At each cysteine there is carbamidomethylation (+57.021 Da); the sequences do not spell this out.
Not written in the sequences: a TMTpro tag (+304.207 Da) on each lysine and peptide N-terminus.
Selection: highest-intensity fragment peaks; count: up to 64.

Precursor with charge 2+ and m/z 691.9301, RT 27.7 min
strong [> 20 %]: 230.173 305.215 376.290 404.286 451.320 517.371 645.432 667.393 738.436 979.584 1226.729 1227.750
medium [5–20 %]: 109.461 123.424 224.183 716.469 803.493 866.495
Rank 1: VIQASEK
Est. probability: 0.99
Precursor mass error: +2.2 ppm
Intensity explained: 73%
Backbone bonds with an ion: 6 of 6
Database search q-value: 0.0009
Protein: Mitogen-activated protein kinase kinase kinase 5 (Map3k5, O35099)
Residues whose order the peaks leave open: none
Matched peaks: cleaved tag at 305.215, a1 at 376.290, b1 at 404.286, y1 at 451.320, b2 at 517.371, b3 at 645.432, y3 at 667.393, b4 at 716.469, y4 at 738.436, b5 at 803.493, y5 at 866.495, y6 at 979.584

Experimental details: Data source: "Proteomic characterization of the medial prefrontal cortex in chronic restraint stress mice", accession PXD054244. Sample: Mus musculus. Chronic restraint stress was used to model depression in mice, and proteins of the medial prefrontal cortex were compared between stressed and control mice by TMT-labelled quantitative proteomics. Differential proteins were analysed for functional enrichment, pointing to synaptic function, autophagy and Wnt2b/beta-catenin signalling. Sample conditions: material: medial prefrontal cortex. The digesting enzyme was trypsin. Analysis was carried out on Orbitrap Fusion Lumos.